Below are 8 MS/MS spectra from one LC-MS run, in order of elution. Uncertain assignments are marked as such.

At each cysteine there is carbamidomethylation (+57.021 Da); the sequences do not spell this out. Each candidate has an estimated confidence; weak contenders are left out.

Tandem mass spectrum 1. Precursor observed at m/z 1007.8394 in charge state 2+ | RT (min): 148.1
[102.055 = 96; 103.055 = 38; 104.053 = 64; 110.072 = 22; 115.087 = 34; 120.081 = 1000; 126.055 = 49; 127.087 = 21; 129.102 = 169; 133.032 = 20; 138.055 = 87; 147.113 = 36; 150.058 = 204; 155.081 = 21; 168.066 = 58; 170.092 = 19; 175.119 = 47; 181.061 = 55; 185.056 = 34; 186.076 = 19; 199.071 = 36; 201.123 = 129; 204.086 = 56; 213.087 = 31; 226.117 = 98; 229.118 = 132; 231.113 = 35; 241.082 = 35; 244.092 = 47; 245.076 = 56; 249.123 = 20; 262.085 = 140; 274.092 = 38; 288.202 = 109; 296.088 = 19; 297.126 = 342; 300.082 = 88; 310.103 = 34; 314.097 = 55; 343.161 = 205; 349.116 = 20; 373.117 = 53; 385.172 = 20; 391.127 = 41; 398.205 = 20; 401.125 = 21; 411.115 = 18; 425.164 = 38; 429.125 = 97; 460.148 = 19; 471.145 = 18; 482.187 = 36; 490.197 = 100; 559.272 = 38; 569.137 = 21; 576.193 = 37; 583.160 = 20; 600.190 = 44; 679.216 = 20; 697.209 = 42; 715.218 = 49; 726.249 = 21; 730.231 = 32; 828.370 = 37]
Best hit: VENM(+15.99)SSNQDGNDS(+79.97)DEFM
Reliability: 0.60
Other candidates: VENM(+15.99)SS(+79.97)NQDGNDSDEFM, probability 0.20; VENM(+15.99)S(+79.97)SNQDGNDSDEFM, probability 0.10
Precursor neutral mass: 2013.664 Da
Interpreted peaks (top candidate):
- y1, 150.058
- y2, 297.126
- b2, 229.118
- b3, 343.161
- b4, 490.197
- a2, 201.123
- int EN, 244.092
- int DE, 245.076
- int NM(+15.99), 262.085
- int NM(+15.99)S, 349.116
- int ENM(+15.99)-18, 373.117
- int ENM(+15.99), 391.127
- imm(E), 102.055
- imm(M), 104.053
- imm(F), 120.081

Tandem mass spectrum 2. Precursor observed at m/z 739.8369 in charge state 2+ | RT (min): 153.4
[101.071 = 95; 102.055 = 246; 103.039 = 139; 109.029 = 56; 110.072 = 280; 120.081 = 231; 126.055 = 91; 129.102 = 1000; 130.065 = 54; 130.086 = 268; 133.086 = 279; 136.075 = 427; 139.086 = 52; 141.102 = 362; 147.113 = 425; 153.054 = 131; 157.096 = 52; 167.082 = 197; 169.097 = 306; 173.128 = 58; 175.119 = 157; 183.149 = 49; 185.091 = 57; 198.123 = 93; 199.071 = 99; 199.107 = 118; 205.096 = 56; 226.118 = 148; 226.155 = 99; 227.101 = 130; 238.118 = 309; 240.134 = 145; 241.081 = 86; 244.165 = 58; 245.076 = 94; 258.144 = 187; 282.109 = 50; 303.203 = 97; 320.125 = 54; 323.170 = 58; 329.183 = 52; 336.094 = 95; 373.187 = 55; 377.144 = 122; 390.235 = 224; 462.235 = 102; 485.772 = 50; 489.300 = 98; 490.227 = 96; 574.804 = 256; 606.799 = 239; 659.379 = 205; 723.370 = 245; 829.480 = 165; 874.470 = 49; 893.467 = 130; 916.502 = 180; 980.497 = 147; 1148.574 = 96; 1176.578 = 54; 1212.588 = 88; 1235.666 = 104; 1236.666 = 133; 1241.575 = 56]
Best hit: APS(+79.97)YSGLSM(+15.99)VSGVK
Reliability: 0.99
Explained intensity: 50%
Precursor neutral mass: 1477.659 Da
Order not shown by the fragments: A1-P2, G6-L7, S8-M9, G12-V13
Interpreted peaks:
- y1, 147.113
- y3, 303.203
- y4, 390.235
- y5, 489.300
- y7, 723.370
- y9, 893.467
- y10, 980.497
- b2, 169.097
- b3, 336.094
- y1-18, 129.102
- y1-17, 130.086
- y9-64, 829.480
- y12-98, 1212.588
- y12-98^2+, 606.799
- b3-98, 238.118
- a2, 141.102
- int SGL-18, 240.134
- int SGL, 258.144
- imm(Y), 136.075

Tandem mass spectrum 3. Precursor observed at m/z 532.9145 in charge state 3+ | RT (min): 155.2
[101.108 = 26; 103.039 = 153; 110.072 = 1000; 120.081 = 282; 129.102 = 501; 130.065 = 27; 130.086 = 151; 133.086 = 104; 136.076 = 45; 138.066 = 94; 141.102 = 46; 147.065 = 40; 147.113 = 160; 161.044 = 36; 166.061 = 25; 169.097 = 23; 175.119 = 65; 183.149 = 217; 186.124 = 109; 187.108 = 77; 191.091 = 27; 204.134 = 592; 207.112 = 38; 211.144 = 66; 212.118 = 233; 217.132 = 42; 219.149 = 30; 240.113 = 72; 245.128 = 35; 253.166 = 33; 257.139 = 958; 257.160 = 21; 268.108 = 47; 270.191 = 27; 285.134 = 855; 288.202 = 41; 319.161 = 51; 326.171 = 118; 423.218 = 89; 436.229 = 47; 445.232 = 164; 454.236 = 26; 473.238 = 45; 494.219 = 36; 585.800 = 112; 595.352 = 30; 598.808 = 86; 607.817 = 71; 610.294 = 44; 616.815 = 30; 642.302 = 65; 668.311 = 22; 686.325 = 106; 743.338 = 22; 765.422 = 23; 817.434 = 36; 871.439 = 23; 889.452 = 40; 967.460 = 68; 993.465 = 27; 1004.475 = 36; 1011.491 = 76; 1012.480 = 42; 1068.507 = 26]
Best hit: HFPLDLRTS(+79.97)MDGK
Reliability: 0.65
Other candidates: HFPLDLRT(+79.97)SMDGK, probability 0.35
Precursor neutral mass: 1595.722 Da
Interpreted peaks (top candidate):
- y1, 147.113
- y2, 204.134
- y3, 319.161
- y8^2+, 494.219
- b2, 285.134
- b5, 610.294
- y1-18, 129.102
- y1-17, 130.086
- y2-18, 186.124
- y2-17, 187.108
- y8-98, 889.452
- y8-98^2+, 445.232
- y9-98, 1004.475
- y11-98^2+, 607.817
- a2, 257.139
- int PL-28, 183.149
- int PL, 211.144
- int FP-28, 217.132
- int FP, 245.128
- int LR, 270.191
- int PLD, 326.171
- int FPLD, 473.238
- int PLDLR, 595.352
- imm(K), 101.108
- imm(H), 110.072
- imm(F), 120.081

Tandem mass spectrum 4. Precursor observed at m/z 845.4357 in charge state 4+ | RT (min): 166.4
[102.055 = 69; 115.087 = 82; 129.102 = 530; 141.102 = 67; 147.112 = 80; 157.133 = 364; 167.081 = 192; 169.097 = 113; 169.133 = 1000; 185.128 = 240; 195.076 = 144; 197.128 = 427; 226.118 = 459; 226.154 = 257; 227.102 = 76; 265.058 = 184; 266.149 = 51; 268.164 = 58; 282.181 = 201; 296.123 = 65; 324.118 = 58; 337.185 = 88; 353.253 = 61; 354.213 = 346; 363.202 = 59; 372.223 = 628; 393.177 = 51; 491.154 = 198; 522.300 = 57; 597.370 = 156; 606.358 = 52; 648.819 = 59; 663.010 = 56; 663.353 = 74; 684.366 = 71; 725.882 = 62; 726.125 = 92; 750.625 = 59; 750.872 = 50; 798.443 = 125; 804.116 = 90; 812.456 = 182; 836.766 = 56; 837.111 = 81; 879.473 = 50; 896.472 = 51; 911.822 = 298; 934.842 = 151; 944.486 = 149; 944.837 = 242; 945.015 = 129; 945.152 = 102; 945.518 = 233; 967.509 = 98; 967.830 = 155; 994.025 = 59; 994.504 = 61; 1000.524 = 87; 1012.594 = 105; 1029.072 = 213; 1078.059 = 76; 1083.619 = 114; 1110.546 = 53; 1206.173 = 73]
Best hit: LAPVPS(+79.97)PEPQKPAPVS(+79.97)PESVKATLSNPKPQK
Reliability: 0.90
Explained intensity: 38%
Precursor neutral mass: 3377.714 Da
Order not shown by the fragments: L1-A2, V4-K11, P12-A13, P14-S16, P17-V20, A22-L24, S25-N26, P27-K28, P29-Q30
Interpreted peaks:
- y1, 147.112
- y3, 372.223
- y5, 597.370
- y7, 798.443
- y10, 1083.619
- y11^2+, 606.358
- y15^2+, 812.456
- y18^3+, 663.010
- y20^2+, 1078.059
- b2, 185.128
- b3, 282.181
- y1-18, 129.102
- y3-18, 354.213
- y20-98^2+, 1029.072
- a2, 157.133
- int PAP, 266.149
- int APV, 268.164
- int PS(+79.97)PE, 491.154
- int PQKPA, 522.300
- imm(E), 102.055

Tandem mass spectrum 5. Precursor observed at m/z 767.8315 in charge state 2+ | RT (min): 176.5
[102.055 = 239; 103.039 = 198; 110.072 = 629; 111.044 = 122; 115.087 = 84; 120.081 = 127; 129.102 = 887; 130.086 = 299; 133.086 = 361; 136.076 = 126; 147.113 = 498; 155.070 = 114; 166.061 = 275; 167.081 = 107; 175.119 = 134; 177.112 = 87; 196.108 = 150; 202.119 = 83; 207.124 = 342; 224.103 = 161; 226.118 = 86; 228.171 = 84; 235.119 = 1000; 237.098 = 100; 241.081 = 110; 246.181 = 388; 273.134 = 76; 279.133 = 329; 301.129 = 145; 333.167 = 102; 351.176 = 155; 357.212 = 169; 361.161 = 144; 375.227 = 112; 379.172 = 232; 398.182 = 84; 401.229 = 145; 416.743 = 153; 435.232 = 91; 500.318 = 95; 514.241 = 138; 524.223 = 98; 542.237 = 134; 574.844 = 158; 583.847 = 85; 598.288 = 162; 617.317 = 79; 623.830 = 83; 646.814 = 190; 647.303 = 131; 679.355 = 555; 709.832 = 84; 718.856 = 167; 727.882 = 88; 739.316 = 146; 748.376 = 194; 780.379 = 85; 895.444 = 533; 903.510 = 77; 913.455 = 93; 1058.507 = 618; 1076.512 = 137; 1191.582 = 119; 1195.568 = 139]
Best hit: GSPHYFS(+79.97)PFRPY
Reliability: 0.99
Explained intensity: 39%
Precursor neutral mass: 1533.648 Da
Order not shown by the fragments: S2-H4, F6-S7, P8-F9, P11-Y12
Interpreted peaks:
- y2, 279.133
- y3, 435.232
- y5, 679.355
- y11^2+, 739.316
- b4, 379.172
- b5, 542.237
- y6-98, 748.376
- y7-98, 895.444
- y8-98, 1058.507
- y9-98, 1195.568
- y9-98^2+, 598.288
- y10-98^2+, 646.814
- b3-18, 224.103
- b4-18, 361.161
- b5-18, 524.223
- a4, 351.176
- a5, 514.241
- int PHY, 398.182
- int PFR, 401.229
- imm(H), 110.072
- imm(F), 120.081
- imm(Y), 136.076

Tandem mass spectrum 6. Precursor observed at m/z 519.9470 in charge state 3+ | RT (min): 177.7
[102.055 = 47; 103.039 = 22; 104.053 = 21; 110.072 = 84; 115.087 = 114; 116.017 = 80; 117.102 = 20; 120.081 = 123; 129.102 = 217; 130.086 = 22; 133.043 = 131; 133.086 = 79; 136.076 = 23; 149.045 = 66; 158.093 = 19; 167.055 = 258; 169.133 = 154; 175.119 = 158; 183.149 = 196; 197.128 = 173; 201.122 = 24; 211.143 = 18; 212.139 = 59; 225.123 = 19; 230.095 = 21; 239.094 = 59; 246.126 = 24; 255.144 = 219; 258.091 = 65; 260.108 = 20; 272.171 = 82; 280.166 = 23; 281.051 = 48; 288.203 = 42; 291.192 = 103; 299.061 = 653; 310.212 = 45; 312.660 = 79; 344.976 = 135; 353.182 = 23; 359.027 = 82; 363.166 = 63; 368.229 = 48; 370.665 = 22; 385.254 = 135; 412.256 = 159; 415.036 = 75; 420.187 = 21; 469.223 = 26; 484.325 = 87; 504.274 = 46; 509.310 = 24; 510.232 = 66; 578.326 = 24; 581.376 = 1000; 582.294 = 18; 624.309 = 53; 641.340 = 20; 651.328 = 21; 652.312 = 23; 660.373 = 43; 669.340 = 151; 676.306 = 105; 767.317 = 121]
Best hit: KTS(+79.97)LPCPLPVLPR
Reliability: 0.50
Other candidates: KT(+79.97)SLPCPLPVLPR, probability 0.45
Precursor neutral mass: 1556.819 Da
Interpreted peaks (top candidate):
- y1, 175.119
- y2, 272.171
- y3, 385.254
- y4, 484.325
- y5, 581.376
- y5^2+, 291.192
- b4, 510.232
- b6, 767.317
- y1-17, 158.093
- y2-17, 255.144
- y3-17, 368.229
- b2-18, 212.139
- b4-98, 412.256
- b5-98, 509.310
- b6-98, 669.340
- int LPV, 310.212
- imm(C(cam)), 133.043

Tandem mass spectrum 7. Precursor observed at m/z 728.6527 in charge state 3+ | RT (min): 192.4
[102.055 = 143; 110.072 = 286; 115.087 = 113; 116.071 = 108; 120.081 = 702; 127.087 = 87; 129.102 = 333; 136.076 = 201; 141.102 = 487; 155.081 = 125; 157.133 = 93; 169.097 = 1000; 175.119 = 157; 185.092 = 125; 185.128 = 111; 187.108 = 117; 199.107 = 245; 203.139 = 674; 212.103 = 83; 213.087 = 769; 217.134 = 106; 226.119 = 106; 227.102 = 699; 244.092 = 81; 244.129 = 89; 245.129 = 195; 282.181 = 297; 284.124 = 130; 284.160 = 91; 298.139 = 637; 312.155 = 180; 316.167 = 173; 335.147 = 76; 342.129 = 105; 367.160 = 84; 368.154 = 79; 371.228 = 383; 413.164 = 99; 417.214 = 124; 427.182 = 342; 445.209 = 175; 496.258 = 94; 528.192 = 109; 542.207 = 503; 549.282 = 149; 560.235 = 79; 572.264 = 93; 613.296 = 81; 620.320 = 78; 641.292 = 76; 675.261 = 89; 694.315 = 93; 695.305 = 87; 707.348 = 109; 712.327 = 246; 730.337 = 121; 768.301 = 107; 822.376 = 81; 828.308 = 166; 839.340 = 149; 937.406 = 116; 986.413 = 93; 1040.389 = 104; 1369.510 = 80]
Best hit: TDKSSAS(+79.97)APDVDDPEAFPALA
Reliability: 0.35
Other candidates: TDKSS(+79.97)ASAPDVDDPEAFPALA, probability 0.25; TDKS(+79.97)SASAPDVDDPEAFPALA, probability 0.25; T(+79.97)DKSSASAPDVDDPEAFPALA, probability 0.05
Precursor neutral mass: 2182.936 Da
Interpreted peaks (top candidate):
- y2, 203.139
- y4, 371.228
- b8, 828.308
- b10, 1040.389
- b13, 1369.510
- y2-18, 185.128
- b6-18, 572.264
- b8-98, 730.337
- imm(E), 102.055
- imm(F), 120.081

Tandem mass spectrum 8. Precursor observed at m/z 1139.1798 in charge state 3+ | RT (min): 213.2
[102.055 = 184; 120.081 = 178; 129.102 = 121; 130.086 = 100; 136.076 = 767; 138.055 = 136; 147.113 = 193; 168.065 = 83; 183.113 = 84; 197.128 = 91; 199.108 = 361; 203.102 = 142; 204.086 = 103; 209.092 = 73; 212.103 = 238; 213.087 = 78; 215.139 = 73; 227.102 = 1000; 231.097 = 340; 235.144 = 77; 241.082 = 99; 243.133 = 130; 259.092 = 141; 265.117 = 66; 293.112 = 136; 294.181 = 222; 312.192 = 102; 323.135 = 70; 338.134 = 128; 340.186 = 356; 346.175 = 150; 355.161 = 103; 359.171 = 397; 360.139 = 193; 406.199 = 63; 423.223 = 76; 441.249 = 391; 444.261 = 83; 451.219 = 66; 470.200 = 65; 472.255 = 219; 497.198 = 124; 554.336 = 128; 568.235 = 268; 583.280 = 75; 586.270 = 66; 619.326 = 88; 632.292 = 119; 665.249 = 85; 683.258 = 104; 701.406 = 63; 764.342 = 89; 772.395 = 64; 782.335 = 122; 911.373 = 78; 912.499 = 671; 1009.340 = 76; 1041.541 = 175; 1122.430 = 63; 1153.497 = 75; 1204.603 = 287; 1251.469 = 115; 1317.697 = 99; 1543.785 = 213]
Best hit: GSDS(+79.97)PAADVEIEYVTEEPEIYEPNFIFFK
Reliability: 0.90
Other candidates: GS(+79.97)DSPAADVEIEYVTEEPEIYEPNFIFFK, probability 0.10
Explained intensity: 85%
Precursor neutral mass: 3414.518 Da
Order not shown by the fragments: G1-E10, Y13-E17, P18-E19, P23-N24
Interpreted peaks (top candidate):
- y1, 147.113
- y2, 294.181
- y3, 441.249
- y4, 554.336
- y5, 701.406
- y7, 912.499
- y8, 1041.541
- y9, 1204.603
- y10, 1317.697
- y12, 1543.785
- y12^2+, 772.395
- b10, 1009.340
- b11, 1122.430
- b12, 1251.469
- y1-18, 129.102
- y1-17, 130.086
- b6-98, 497.198
- b7-98, 568.235
- b8-98, 683.258
- b9-98, 782.335
- b10-98, 911.373
- b12-98, 1153.497
- int EP-28, 199.108
- int TE-28, 203.102
- int EP-18, 209.092
- int PN, 212.103
- int TE-18, 213.087
- int EI-28, 215.139
- int EP, 227.102
- int TE, 231.097
- int EE-18, 241.082
- int EI, 243.133
- int EE, 259.092
- int EY-28, 265.117
- int EY, 293.112
- int PEI, 340.186
- int PAAD, 355.161
- int PNF, 359.171
- int TEE, 360.139
- int IEY, 406.199
- int PNFI, 472.255
- int PNFIF, 619.326
- int PEIYE, 632.292
- imm(E), 102.055
- imm(F), 120.081
- imm(Y), 136.076

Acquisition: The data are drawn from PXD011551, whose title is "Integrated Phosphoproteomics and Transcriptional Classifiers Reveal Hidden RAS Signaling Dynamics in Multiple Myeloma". Source species: Homo sapiens. Phosphoproteomics of human multiple myeloma cell lines to study RAS-related signaling. Here two lines, MM.1S and AMO-1, are profiled in three biological replicates each, label-free. Cells lysed in guanidine HCl, trypsin digested, desalted on C18, phosphopeptides enriched by Fe3+-IMAC; nanoLC 3.5 h gradient on C18, Q Exactive Plus, data-dependent HCD, label-free. The peptides come from proteins digested with trypsin. The mass spectrometer used was Q Exactive Plus, with HCD as the fragmentation method.